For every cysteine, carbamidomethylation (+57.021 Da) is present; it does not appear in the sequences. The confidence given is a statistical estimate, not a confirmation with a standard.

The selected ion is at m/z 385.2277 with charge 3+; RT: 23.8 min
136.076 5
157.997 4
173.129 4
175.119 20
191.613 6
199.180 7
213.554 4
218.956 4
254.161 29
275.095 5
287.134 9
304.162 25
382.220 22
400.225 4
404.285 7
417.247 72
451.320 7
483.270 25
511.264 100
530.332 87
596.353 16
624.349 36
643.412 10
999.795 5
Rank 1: RPQEILIER (0.99)
Modifications: none
Error: -0.2 ppm
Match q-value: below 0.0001
Neutral mass: 1152.661 Da
Order taken from the database: R1-P2
Explained peaks: 175.12 -> y1, 191.61 -> b3^2, 254.16 -> b2, 287.13 -> y2-NH3, 304.16 -> y2, 382.22 -> b3, 400.23 -> y3-NH3, 417.25 -> y3, 483.27 -> a4, 511.26 -> b4, 530.33 -> y4, 596.35 -> a5, 624.35 -> b5, 643.41 -> y5

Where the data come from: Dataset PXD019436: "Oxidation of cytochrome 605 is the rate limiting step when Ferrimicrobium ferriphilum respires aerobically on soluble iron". The origin of the sample is Ferrimicrobium acidiphilum DSM 19497. Conditions of this sample: strain: DSM 19497; material: cells. Proteins were proteolysed with trypsin. Spectra from Orbitrap Fusion, fragmentation method HCD.